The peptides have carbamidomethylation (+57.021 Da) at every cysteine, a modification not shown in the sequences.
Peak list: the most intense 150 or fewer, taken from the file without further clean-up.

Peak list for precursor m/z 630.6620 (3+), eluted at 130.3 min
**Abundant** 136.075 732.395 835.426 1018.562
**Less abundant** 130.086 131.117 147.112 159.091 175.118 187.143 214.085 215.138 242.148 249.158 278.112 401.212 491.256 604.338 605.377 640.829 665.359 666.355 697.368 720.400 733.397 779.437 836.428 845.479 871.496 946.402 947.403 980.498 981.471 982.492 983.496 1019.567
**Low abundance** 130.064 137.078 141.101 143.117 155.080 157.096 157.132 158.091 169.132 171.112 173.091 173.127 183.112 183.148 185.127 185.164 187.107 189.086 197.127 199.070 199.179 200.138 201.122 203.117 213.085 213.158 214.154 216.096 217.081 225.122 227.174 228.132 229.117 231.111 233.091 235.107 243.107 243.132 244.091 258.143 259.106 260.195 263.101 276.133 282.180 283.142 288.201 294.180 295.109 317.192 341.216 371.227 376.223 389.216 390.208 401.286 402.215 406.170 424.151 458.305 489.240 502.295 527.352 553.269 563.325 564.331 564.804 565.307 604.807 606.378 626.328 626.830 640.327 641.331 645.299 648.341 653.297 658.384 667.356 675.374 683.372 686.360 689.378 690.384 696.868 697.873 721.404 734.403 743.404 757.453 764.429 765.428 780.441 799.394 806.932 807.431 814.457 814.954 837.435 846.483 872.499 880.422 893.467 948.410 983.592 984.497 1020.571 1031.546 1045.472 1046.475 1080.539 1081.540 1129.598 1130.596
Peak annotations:
- y1-NH3, 130.086
- immonium Y, 136.075
- immonium Y isotope, 137.078
- y1, 147.112
- a2, 187.143
- b2-H2O, 197.127
- b2, 215.138
- y2, 260.195
- int(NLL), 341.216
- y3-NH3, 371.227
- int(YNQ), 406.170
- y4, 502.295
- b5, 553.269
- b6-H2O, 648.341
- y5, 665.359
- b6, 666.355
- b6 isotope, 667.356
- y6, 764.429
- y6 isotope, 765.428
- b7, 779.437
- b7 isotope, 780.441
- y7, 893.467
- y8, 980.498
Leading candidate: TLSHNLLMSEVYNQLK
Reliability: secure
Elemental formula: C83H136N22O26S; Calculated mass: 1888.9717 Da; Explained intensity: 23%; Bonds covered: 11 of 15; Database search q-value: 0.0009; Species: Sparus aurata

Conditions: Organism: Sparus aurata. Experimental condition: material: skin mucus; treatment: hypoxia. Cleaved with trypsin. Mass spectrometer: Q Exactive.